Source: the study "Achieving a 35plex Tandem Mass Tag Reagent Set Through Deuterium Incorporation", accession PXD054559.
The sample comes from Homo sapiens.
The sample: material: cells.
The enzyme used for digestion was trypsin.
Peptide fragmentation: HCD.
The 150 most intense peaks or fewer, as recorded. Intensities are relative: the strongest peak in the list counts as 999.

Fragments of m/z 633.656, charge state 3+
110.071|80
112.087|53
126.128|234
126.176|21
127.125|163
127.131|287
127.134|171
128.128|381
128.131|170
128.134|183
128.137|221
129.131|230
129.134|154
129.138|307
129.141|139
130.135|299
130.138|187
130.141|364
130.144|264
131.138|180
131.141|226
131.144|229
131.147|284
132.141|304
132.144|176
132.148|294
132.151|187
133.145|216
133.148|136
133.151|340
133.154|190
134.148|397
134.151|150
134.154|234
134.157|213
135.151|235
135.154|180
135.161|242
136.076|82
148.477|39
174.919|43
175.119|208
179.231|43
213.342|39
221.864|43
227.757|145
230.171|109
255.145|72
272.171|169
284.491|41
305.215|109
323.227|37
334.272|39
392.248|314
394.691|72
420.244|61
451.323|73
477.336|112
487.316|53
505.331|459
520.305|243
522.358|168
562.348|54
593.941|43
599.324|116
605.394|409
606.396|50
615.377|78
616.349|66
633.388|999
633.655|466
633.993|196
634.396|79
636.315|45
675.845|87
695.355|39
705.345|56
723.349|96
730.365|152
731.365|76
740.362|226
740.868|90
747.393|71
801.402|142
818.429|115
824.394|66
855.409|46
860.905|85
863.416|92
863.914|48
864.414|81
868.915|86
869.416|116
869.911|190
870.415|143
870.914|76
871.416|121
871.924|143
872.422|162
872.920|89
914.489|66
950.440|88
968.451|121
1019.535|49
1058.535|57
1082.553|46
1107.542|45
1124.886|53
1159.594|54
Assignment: (+304.21)-DESSTGSLAMSTRPR
Confidence in the match: almost certain, 99%
Chemical formula: C70[13C]7H132N22[15N]2O29S; Monoisotopic mass: 1897.9488 Da; Share of listed intensity explained: 68%; Backbone bonds with an ion: 11 of 14; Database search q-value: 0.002; From protein: Nucleolar protein 8 (NOL8, Q76FK4); Location: 226-240; Order taken from the database: G6-S7, S11-R13
Peak labels: {"112.087": "imm. R-NH3", "126.128": "tag reporter", "127.125": "tag reporter", "127.131": "tag reporter", "127.134": "tag reporter", "128.128": "tag reporter", "128.131": "tag reporter", "128.134": "tag reporter", "128.137": "tag reporter", "129.131": "tag reporter", "129.134": "tag reporter", "129.138": "tag reporter", "129.141": "tag reporter", "130.135": "tag reporter", "130.138": "tag reporter", "130.141": "tag reporter", "130.144": "tag reporter", "131.138": "tag reporter", "131.141": "tag reporter", "131.144": "tag reporter", "131.147": "tag reporter", "132.141": "tag reporter", "132.144": "tag reporter", "132.148": "tag reporter", "132.151": "tag reporter", "133.145": "tag reporter", "133.148": "tag reporter", "133.151": "tag reporter", "133.154": "tag reporter", "134.148": "tag reporter", "134.151": "tag reporter", "134.154": "tag reporter", "134.157": "tag reporter", "135.151": "tag reporter", "135.154": "tag reporter", "135.161": "tag reporter", "175.119": "y1", "255.145": "y2-NH3", "272.171": "y2", "305.215": "cleaved tag", "392.248": "a1", "420.244": "b1", "599.324": "y5-NH3", "616.349": "y5", "633.655": "p+++", "633.993": "p+++ M+1", "636.315": "b3", "675.845": "y13++", "695.355": "a4", "723.349": "b4", "730.365": "y6-NH3", "731.365": "y6-NH3 M+1", "740.362": "y14++", "740.868": "y14++ M+1", "747.393": "y6", "801.402": "y7-NH3", "818.429": "y7", "824.394": "b5", "914.489": "y8-NH3", "950.440": "b7-H2O", "968.451": "b7", "1058.535": "y10-NH3", "1159.594": "y11-NH3"}